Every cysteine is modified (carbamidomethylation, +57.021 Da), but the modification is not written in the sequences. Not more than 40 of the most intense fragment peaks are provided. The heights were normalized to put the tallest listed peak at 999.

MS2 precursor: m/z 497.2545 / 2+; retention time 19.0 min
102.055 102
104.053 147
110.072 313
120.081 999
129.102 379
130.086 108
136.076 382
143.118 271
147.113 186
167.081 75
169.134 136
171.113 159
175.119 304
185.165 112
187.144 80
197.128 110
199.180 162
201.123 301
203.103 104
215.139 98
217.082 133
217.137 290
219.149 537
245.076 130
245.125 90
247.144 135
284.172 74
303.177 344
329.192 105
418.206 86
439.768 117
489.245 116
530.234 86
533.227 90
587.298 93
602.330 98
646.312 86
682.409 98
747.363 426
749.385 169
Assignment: FVTLDDQR
P(correct): 99%
Modifications: none | Molecular formula: C43H68N12O15 | Matched intensity: 38% | Cleavages seen: 6 of 7 | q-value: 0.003 | Measured neutral mass: 992.494 Da | Order not shown by the fragments: F1-V2
Assigned peaks:
120.08 → imm(F)
175.12 → y1
219.15 → a2
247.14 → b2
303.18 → y2
418.21 → y3
533.23 → y4
646.31 → y5
747.36 → y6

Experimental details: Organism: Arabidopsis thaliana. Experimental condition: material: anthers; time: flower stage 12-15; genotype: QQS overexpression (35S:QQS-Flag); extract: anti-FLAG immunoprecipitation. The digestion used trypsin. The spectra come from LTQ, and fragmentation was by HCD.